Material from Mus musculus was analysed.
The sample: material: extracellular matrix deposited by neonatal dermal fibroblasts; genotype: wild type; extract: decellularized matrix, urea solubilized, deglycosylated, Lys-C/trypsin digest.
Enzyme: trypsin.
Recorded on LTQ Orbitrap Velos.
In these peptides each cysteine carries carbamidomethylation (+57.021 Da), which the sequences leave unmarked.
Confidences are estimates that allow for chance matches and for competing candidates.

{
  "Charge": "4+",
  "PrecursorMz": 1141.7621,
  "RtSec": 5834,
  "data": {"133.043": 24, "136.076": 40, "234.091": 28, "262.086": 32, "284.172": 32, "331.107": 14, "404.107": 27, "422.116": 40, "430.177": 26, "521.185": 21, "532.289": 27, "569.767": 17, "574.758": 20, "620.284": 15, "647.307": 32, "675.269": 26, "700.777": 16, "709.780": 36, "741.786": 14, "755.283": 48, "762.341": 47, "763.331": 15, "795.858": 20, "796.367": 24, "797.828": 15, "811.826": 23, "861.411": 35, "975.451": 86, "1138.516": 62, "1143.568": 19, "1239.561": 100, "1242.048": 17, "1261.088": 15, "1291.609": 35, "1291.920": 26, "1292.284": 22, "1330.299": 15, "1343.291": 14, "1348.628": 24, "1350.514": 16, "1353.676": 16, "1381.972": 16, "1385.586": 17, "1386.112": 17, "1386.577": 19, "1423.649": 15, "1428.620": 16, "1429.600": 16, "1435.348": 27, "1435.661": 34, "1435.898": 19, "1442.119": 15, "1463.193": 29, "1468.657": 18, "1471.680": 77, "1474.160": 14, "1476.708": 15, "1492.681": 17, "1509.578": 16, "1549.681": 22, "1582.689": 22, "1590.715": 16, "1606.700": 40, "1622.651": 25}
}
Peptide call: CTCVGN[Deamidated]GRGEWACIPYSQLRDQCIVDDITYNVN[Deamidated]DTFHK [0.85] / something unlisted [0.15]
Modifications: deamidation on N6 and deamidation on N33
Chemical formula: C193H291N55O66S4
Calculated mass: 4562.9988 Da
Error: +4.5 ppm
Cleavages seen: 19 of 37
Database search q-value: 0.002
Residues the ladder does not order: G5-A12, P15-C23, T35-F36, H37-K38
Interpreted peaks: a1 (133.043), Imm-Y (136.076), a2 (234.091), b2 (262.086), y2 (284.172), b3-H2O (404.107), b3 (422.116), b4 (521.185), y4 (532.289), y9++ (569.767), y10++ (620.284), y5 (647.307), b12++ (675.269), b13++ (755.283), y6 (762.341), b14++ (811.826), y7 (861.411), y8 (975.451), y9 (1138.516), y10 (1239.561), y34+++ (1348.628), b23++ (1385.586), b24++ (1442.119), y24-NH3++ (1463.193), y37+++ (1468.657), y24++ (1471.680), b13 (1509.578), y13 (1582.689), b27++ (1606.700), b14 (1622.651)